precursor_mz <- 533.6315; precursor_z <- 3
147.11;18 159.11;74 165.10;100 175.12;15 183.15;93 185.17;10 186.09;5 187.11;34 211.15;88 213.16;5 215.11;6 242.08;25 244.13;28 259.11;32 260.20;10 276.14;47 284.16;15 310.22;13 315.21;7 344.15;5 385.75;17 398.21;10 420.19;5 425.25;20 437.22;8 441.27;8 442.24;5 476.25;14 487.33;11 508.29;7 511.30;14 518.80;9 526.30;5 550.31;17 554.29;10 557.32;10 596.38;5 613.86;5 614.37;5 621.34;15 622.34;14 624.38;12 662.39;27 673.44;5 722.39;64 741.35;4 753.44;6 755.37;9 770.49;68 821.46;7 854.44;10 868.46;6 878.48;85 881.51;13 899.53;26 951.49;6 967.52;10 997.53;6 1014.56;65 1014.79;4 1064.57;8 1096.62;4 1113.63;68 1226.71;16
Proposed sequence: FQPLVDEPK(cm)NLIK
Confidence: moderate
Measured neutral mass: 1597.873 Da
Marked peaks: [(147.11, "y1"), (259.11, "b2-NH3"), (260.20, "y2"), (276.14, "b2"), (310.22, "int(PLV)"), (344.15, "int(VDE)"), (385.75, "y6++"), (398.21, "int(PK(cm)N)"), (425.25, "int(PLVD)"), (441.27, "y7-H2O++"), (487.33, "y4"), (511.30, "int(PK(cm)NL)"), (554.29, "int(PLVDE)"), (557.32, "y9++"), (613.86, "y10++"), (614.37, "y10++ M+1"), (624.38, "int(PK(cm)NLI)"), (662.39, "y11++"), (673.44, "y5"), (770.49, "y6"), (899.53, "y7"), (997.53, "y8-NH3"), (1014.56, "y8"), (1113.63, "y9"), (1226.71, "y10")]

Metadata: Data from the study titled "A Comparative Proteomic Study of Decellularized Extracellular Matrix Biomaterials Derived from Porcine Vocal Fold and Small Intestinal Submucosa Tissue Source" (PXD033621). The sample is from Sus scrofa. The sample: material: small intestinal submucosa; treatment: decellularized (commercial). Peptides were produced with trypsin as the protease. The measurements were made on Orbitrap Fusion.